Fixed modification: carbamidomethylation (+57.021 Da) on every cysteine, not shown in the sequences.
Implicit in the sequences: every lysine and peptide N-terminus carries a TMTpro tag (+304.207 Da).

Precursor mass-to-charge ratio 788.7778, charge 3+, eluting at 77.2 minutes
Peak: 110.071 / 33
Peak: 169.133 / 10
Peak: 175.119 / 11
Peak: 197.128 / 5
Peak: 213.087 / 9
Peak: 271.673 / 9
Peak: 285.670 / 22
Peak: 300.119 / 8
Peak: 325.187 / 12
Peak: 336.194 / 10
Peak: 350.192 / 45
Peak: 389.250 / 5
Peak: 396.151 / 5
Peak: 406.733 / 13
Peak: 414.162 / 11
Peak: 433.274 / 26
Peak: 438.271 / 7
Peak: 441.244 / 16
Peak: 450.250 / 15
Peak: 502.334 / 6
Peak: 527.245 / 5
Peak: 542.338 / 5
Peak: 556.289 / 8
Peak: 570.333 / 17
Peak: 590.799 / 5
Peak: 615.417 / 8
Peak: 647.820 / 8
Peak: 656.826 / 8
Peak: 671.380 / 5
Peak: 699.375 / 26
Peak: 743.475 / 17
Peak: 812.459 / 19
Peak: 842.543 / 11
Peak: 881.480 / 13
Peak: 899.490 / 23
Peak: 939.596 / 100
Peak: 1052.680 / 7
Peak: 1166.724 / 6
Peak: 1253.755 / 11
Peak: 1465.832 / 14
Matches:
1. QHELSPDSNLPVQLLTIR	very high, 99%
Monoisotopic mass: 2363.3133 Da
Precursor mass error: -0.8 ppm
Explained intensity: 96%
Organism: Homo sapiens
Precursor neutral mass: 2363.312 Da
Assignments: 939.596: y8 | 350.192: b3 2+ | 110.071: H immonium | 433.274: b1 | 699.375: b3 | 899.490: b5 | 285.670: b2 2+ | 812.459: b4 | 743.475: y6 | 570.333: b2 | 441.244: b5-H2O 2+ | 450.250: b5 2+ | 1465.832: y13 | 406.733: b4 2+ | 881.480: b5-H2O | 325.187: int. NLP | 175.119: y1 | 842.543: y7 | 414.162: int. PDSN | 1253.755: y11 | 169.133: int. PV-CO | 213.087: int. PD | 300.119: int. SPD | 556.289: b7 2+ | 656.826: b9 2+ | 615.417: y5 | 647.820: b9-H2O 2+ | 1052.680: y9 | 438.271: int. LPVQ | 502.334: y4 | 1166.724: y10 | 671.380: a3 | 590.799: b8-H2O 2+ | 527.245: int. PDSNL | 542.338: a2 | 197.128: int. PV | 389.250: y3

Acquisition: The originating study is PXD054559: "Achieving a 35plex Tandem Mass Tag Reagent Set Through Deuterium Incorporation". Sampled organism(s): Homo sapiens. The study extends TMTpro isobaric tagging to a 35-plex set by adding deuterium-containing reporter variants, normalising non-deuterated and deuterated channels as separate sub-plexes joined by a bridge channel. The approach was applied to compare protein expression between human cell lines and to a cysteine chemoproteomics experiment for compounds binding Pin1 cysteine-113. Conditions of this sample: material: cells. Proteins were digested with trypsin. The fragmentation method was HCD.